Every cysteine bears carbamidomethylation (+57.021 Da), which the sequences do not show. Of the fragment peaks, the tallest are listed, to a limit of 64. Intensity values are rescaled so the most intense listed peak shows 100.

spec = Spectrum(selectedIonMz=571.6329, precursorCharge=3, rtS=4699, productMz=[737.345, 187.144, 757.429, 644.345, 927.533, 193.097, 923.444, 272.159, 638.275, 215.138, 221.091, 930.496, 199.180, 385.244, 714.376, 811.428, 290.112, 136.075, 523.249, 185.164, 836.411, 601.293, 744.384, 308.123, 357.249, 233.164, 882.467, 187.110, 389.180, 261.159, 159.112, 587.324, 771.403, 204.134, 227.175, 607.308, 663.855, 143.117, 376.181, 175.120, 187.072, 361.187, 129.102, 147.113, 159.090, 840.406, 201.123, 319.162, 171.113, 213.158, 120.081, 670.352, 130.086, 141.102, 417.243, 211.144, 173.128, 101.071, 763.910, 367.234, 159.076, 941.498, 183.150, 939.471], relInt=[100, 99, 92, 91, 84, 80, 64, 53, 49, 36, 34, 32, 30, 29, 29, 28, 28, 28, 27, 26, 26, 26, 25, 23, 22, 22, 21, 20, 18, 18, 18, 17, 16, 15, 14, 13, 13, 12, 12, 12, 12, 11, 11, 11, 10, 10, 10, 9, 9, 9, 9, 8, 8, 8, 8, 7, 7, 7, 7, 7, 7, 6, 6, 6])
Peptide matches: {"ADVTLLDRPEADLER": "90%"}
PTMs: none
Intensity explained: 6%
Cleavages seen: 6 of 14
Fragment ions:
* 714.376 = y12²⁺
* 607.308 = y10²⁺
* 663.855 = y11²⁺
* 175.120 = y1
* 187.072 = b2
* 417.243 = y3
* 763.910 = y13²⁺
* 159.076 = a2
Apparently also in the isolation window: TIGIIGGGQLGR, charge 2, m/z 571.34; its peaks: b2 215.138, b3 272.159, b4 385.244, y6 587.324, y7 644.345, y8 757.429, y10 927.533

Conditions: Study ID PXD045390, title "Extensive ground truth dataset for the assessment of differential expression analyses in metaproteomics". The proteins had been digested by trypsin. The peptide ions were fragmented by HCD; the mass spectrometer was Orbitrap Exploris 480.